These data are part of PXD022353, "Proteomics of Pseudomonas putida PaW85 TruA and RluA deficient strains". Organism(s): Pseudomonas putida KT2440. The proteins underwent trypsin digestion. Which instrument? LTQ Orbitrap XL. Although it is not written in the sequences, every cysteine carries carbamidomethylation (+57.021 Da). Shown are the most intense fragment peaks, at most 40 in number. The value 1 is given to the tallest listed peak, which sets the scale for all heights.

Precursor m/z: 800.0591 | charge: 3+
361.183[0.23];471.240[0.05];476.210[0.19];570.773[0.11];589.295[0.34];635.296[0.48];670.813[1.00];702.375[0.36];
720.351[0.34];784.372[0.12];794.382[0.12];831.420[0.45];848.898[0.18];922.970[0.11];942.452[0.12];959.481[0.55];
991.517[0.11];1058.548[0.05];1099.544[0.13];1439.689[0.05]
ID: AESEHYRPVAEAVQELLDEGR
Confidence: 0.99
Next best: none
PTMs: none; Formula: C102H160N30O37; Monoisotopic mass: 2397.1561 Da; Precursor error: -0.2 ppm; Cleavages seen: 12 of 20; From protein: RNA polymerase-associated protein RapA (rapA, Q88NR0); Protein positions: 342-362; Organism: Pseudomonas putida; Observed mass: 2397.155 Da
Identified fragments:
* 670.813 = b12(2+)
* 959.481 = y8
* 635.296 = b11(2+)
* 831.420 = y7
* 702.375 = y6
* 720.351 = b13(2+)
* 589.295 = y5
* 361.183 = y3
* 476.210 = y4
* 848.898 = b15(2+)
* 1099.544 = y19(2+)
* 784.372 = b14(2+)
* 794.382 = precursor-NH3(3+)
* 942.452 = y8-NH3
* 991.517 = y17(2+)
* 922.970 = y16(2+)
* 570.773 = b10(2+)
* 1439.689 = b13
* 471.240 = y8-H2O(2+)
* 1058.548 = y9